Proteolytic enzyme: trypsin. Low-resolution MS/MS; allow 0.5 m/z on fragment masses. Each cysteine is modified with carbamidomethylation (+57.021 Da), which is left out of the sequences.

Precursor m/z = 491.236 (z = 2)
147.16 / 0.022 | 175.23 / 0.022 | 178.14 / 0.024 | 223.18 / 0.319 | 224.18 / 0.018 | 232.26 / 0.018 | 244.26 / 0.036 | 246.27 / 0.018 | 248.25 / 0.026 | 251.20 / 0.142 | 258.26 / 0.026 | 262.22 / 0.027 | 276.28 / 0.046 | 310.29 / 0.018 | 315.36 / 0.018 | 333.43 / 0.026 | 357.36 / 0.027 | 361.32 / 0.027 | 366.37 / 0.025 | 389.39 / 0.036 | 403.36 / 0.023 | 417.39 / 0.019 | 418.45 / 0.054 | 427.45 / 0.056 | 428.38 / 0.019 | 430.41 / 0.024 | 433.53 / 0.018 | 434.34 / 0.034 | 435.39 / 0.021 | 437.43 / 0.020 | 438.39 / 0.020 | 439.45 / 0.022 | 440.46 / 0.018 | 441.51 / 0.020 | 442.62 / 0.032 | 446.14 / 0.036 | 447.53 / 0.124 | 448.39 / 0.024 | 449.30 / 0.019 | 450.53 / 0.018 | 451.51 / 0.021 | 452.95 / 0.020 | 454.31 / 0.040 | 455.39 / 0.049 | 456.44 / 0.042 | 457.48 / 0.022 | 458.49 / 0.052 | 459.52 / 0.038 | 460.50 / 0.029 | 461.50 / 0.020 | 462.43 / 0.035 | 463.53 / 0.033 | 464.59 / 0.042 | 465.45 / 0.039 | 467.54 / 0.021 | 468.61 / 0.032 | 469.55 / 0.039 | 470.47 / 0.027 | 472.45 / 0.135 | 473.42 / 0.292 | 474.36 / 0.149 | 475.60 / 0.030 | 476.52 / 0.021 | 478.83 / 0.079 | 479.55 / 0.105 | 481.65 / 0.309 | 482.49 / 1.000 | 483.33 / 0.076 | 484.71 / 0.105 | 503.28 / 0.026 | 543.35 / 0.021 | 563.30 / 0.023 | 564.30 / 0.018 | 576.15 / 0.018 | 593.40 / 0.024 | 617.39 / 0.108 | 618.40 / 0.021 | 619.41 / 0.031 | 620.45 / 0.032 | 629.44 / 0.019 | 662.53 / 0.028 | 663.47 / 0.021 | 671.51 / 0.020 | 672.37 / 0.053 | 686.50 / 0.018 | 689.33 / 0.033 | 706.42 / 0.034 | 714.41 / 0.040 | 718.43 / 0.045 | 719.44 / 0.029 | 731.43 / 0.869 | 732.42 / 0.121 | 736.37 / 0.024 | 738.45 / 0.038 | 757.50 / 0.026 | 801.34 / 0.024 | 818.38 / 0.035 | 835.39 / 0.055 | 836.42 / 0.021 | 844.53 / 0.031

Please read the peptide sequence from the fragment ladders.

A precursor at m/z 491.236 with charge 2+ means a neutral mass of 980.457 Da.

The y ladder begins at 19.018 (water plus a proton) and is read from the C-terminus:
y1 147.16: +128.14 = K/Q
y2 276.28: +129.12 = E
y3 389.39: +113.11 = L/I
y4 503.28: +113.89 = N
y5 617.39: +114.11 = N
y6 731.43: +114.04 = N
From the end of the y ladder to the whole peptide (MH+): 250.03 = a gap that fits H + L/I, or S + Y (order open)

b ions: N-terminus first, starting mass one proton (1.007):
b2 251.20: +250.19 = a gap that fits H + L/I, or S + Y (order open)
b? 706.42: +455.22 = a gap, not read here
b? 835.39: +128.97 = E
The whole peptide (MH+ - H2O) lies 128.06 above the last b ion, matching K/Q

From these steps alone: [250.19]NNNLE(K/Q). Read L as L or I.

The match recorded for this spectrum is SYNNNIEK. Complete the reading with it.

SY weighs 250.095, for the gap of 250.19.
Its calculated mass is 980.456 Da, and the precursor gives 980.457.

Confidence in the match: near certain, 99%
Annotation: y1 = 147.16, y2 = 276.28, y3 = 389.39, y4 = 503.28, y5 = 617.39, y6 = 731.43, b2 = 251.20, b6 = 706.42, b7 = 835.39, y6-NH3 = 714.41, b6-NH3 = 689.33, b7-NH3 = 818.38, a2 = 223.18, prec-H2O(2+) = 482.49, y5 iso1 = 618.40, y6 iso1 = 732.42, b7 iso1 = 836.42